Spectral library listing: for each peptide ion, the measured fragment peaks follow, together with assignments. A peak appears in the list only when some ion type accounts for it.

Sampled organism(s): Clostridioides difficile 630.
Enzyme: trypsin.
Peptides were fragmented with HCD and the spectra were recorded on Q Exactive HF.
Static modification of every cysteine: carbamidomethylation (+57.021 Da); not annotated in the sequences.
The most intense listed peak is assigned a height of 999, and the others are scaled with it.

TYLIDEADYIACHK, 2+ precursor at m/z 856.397
m/z 110.07 intensité 76 "immonium H" / m/z 129.10 intensité 89 "y1-H2O" / m/z 136.08 intensité 124 "immonium Y" / m/z 147.11 intensité 66 "y1" / m/z 199.18 intensité 157 "internal LI-CO"
m/z 227.18 intensité 27 "internal LI" / m/z 229.12 intensité 26 "internal ID" / m/z 237.12 intensité 999 "a2" / m/z 245.08 intensité 27 "internal DE" / m/z 265.12 intensité 979 "b2"
m/z 266.16 intensité 89 "y2-H2O" / m/z 284.17 intensité 153 "y2" / m/z 298.10 intensité 36 "internal CH" / m/z 316.12 intensité 25 "internal DEA" / m/z 342.20 intensité 87 "internal LID"
m/z 369.14 intensité 33 "internal ACH" / m/z 378.20 intensité 383 "b3" / m/z 426.19 intensité 28 "y3-H2O" / m/z 444.20 intensité 132 "y3" / m/z 515.24 intensité 291 "y4"
m/z 628.32 intensité 86 "y5" / m/z 791.39 intensité 152 "y6" / m/z 847.39 intensité 22 "prec-H2O++" / m/z 906.41 intensité 167 "y7" / m/z 977.46 intensité 157 "y8"
m/z 1088.49 intensité 63 "y9-H2O" / m/z 1203.51 intensité 33 "y10-H2O" / m/z 1221.52 intensité 489 "y10" / m/z 1334.60 intensité 207 "y11" / m/z 1447.69 intensité 92 "y12"
Chance of being right: 90%